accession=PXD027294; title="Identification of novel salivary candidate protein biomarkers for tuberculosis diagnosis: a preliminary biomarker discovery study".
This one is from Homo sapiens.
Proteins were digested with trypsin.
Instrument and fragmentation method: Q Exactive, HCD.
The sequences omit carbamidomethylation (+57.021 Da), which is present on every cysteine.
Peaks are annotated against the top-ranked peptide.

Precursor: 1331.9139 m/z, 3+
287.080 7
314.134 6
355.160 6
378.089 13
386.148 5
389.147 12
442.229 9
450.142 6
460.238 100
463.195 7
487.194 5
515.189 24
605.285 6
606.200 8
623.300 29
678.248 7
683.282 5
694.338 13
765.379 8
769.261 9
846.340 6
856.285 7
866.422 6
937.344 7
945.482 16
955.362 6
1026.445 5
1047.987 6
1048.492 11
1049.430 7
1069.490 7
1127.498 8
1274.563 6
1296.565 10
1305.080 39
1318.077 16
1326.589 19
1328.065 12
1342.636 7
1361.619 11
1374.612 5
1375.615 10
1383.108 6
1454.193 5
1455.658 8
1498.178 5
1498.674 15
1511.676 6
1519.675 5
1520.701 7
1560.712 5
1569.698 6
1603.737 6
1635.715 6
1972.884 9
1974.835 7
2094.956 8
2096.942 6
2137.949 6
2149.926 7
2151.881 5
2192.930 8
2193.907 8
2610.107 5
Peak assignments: no assignments
Putative IDs: unassigned